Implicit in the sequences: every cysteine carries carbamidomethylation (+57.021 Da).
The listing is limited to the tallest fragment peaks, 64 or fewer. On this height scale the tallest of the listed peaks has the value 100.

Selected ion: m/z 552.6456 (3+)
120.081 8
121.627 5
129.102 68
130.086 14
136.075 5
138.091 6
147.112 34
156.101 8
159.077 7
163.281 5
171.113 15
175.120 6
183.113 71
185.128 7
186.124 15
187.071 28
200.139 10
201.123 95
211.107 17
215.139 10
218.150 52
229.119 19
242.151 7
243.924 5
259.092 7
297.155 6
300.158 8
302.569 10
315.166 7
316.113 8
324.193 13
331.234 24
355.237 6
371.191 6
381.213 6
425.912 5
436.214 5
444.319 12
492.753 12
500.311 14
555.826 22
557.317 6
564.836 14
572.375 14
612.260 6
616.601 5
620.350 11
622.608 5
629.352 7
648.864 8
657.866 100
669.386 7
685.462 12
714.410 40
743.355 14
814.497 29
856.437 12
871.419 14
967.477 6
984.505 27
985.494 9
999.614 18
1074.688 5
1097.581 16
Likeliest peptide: EVLGEEGKEIQIIAK
Conf.: 99%
Monoisotopic mass: 1654.9142 Da | Error: +0.5 ppm | Share of listed intensity explained: 71% | Source protein: Pyruvate kinase (ASPBRDRAFT_29814, A0A1L9UMT3) | Taxon: Aspergillus brasiliensis | Observed mass: 1654.915 Da
Peak labels: y1-18 at 129.102, y1-17 at 130.086, y1 at 147.112, internal GE-28 at 159.077, internal LG at 171.113, internal IA at 185.128, internal GK at 186.124, internal GE at 187.071, y2-18 at 200.139, a2 at 201.123, b2-18 at 211.107, y2 at 218.150, b2 at 229.119, internal IQ at 242.151, internal EE at 259.092, internal EGK-18 at 297.155, internal EGK at 315.166, internal GEE at 316.113, b3-18 at 324.193, y3 at 331.234, internal EIQ at 371.191, b4-18 at 381.213, y4 at 444.319, y9^2+ at 500.311, y10-18^2+ at 555.826, y10^2+ at 564.836, y5 at 572.375, y11-18^2+ at 620.350, y11^2+ at 629.352, y12-18^2+ at 648.864, y12^2+ at 657.866, y6 at 685.462, y13^2+ at 714.410, y7 at 814.497, y9 at 999.614

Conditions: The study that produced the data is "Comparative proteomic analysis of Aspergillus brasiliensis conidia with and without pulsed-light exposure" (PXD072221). Sample source (organism): Aspergillus brasiliensis CBS 101740. Experimental condition: strain: CBS 101740; material: conidia; treatment: pulsed light; dose: 1.24 J/cm2. Protease used: trypsin. Acquisition instrument: Q Exactive HF.